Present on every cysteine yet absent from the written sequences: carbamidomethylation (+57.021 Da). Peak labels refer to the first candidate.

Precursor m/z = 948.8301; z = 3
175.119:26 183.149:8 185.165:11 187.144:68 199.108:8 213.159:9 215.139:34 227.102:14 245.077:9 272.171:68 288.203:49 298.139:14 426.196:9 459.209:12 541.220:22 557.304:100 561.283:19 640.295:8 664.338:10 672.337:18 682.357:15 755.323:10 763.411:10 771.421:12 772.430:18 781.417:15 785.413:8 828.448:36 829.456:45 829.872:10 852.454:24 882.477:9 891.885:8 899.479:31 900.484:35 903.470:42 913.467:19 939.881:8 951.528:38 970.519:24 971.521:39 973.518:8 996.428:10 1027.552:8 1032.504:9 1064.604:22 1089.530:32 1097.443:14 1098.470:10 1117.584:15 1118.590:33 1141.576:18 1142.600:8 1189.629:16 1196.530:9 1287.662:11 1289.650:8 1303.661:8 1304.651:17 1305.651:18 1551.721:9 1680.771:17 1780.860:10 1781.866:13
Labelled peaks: y1 (175.119); y2 (288.203); int. PEA (298.139); int. PEAQ (426.196); y5 (557.304); int. PEAQDV (640.295); b7-H2O (664.338); y6 (672.337); b7 (682.357); b8-H2O (763.411); b8 (781.417); y7 (785.413); b9 (852.454); y8 (913.467); b10 (951.528); b11 (1064.604); y10 (1141.576); y16 (1780.860); y16 M+1 (1781.866)
Ranking:
  IHTSAATVAVLPEAQDVDIQIDPGDIR (prob. 0.90)
PTMs: none
Elemental formula: C123H202N34O43
Calculated mass: 2843.4665 Da
Bond coverage: 12 of 26
Source protein: Peptide chain release factor 1 (prfA, Q5LQM7)
Position in protein: 191-217
Precursor neutral mass: 2843.468 Da
Order taken from the database: I1-T7, P12-V17, D18-I19, P23-D25

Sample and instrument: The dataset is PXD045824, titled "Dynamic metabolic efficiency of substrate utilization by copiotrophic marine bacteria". The study's record names Alteromonas macleodii and Ruegeria pomeroyi DSS-3. Experimental condition: strain: DSS-3; material: cells; medium: acetate. The digestion used trypsin. Data acquired on Orbitrap Fusion.